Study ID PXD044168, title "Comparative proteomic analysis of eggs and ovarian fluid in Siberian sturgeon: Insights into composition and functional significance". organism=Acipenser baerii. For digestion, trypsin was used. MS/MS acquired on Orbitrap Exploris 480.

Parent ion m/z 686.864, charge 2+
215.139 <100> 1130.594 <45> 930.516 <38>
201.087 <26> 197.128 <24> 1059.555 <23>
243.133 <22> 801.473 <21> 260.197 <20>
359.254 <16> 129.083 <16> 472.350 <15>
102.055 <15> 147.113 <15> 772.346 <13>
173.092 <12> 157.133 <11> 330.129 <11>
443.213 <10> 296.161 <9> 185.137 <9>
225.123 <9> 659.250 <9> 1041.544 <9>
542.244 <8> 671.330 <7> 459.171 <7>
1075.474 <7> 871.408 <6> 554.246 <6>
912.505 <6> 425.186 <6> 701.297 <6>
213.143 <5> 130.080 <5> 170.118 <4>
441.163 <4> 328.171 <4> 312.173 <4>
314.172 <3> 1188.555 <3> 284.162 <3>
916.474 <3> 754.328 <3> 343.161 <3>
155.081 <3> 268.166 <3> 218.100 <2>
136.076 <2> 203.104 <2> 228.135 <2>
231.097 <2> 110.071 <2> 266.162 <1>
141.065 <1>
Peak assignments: 102.06 [a1] | 147.11 [y1] | 173.09 [int. AE-CO] | 201.09 [int. AE] | 215.14 [a2] | 225.12 [b2-H2O] | 243.13 [b2] | 260.20 [y2] | 296.16 [b3-H2O] | 314.17 [b3] | 330.13 [int. AEE] | 443.21 [b4] | 459.17 [int. EDDV] | 472.35 [y4] | 554.25 [b5-H2O] | 801.47 [y7] | 912.51 [y8-H2O] | 930.52 [y8] | 1041.54 [y9-H2O] | 1059.56 [y9] | 1130.59 [y10]
Putative peptide: EIAEEDDVLVLK [secure]
Modified residues: none | Elemental formula: C60H101N13O23 | Calculated mass: 1371.7133 Da | Backbone bonds with an ion: 7 of 11 | Specificity: one end was not made by the enzyme | Residues whose order the peaks leave open: E1-I2, D6-V8, L9-V10